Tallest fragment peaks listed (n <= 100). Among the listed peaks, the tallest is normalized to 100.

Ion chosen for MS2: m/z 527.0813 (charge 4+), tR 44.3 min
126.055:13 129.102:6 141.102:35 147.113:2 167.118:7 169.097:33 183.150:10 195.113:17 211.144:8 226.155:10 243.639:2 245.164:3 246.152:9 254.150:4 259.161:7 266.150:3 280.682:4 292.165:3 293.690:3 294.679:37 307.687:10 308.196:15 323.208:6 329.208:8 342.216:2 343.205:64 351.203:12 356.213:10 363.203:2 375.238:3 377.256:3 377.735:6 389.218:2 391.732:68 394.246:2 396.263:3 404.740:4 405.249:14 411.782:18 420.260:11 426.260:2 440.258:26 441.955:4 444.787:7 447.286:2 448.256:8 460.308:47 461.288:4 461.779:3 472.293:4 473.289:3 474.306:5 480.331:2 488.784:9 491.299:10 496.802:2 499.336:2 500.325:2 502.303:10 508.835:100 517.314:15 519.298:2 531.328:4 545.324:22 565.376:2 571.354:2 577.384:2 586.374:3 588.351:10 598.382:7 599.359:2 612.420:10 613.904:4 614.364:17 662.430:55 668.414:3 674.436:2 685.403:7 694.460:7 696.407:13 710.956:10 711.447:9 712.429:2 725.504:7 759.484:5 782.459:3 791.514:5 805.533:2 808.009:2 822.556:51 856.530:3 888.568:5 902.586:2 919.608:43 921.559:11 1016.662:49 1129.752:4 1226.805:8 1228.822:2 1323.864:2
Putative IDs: {"PAPKPPPPPPLPPPLLRPVK": "99%"}
Modifications: none
Formula: C104H169N25O21
Calculated mass: 2104.2925 Da
Precursor error: +1.7 ppm
Precursor neutral mass: 2104.296 Da
Order taken from the database: P1-A2, R17-V19
Peak identities: 129.102 y1-H2O, 141.102 a2, 147.113 y1, 167.118 y4³⁺, 169.097 b2, 183.150 internal PL-CO, 195.113 internal PP, 211.144 internal PL, 226.155 internal PK, 246.152 b5²⁺, 266.150 b3, 292.165 internal PPP, 294.679 b6²⁺, 308.196 internal PPL, 323.208 internal PKP, 343.205 b7²⁺, 377.256 y10³⁺, 389.218 internal PPPP, 391.732 b8²⁺, 394.246 b4, 405.249 internal PPPL, 411.782 y7²⁺, 420.260 internal PKPP, 440.258 b9²⁺, 441.955 y12³⁺, 460.308 y8²⁺, 473.289 b5-H2O, 474.306 y13³⁺, 480.331 internal PLLR, 488.784 b10²⁺, 491.299 b5, 499.336 y4, 500.325 y9-NH3²⁺, 502.303 internal PPPPL, 508.835 y9²⁺, 517.314 internal PKPPP, 545.324 b11²⁺, 565.376 y10²⁺, 571.354 y16³⁺, 577.384 internal PPLLR, 588.351 b6, 599.359 internal PPPPPL, 612.420 y5, 613.904 y11²⁺, 614.364 internal PKPPPP, 662.430 y12²⁺, 674.436 internal PPPLLR, 685.403 b7, 710.956 y13²⁺, 725.504 y6, 759.484 y14²⁺, 782.459 b8, 805.533 y7-NH3, 808.009 y15²⁺, 822.556 y7, 856.530 y16²⁺, 902.586 y8-NH3, 919.608 y8, 921.559 b18-H2O²⁺, 1016.662 y9, 1129.752 y10, 1226.805 y11, 1323.864 y12

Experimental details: The sample is from Homo sapiens. Digestion of the proteins employed trypsin. Tandem mass spectra were obtained by HCD.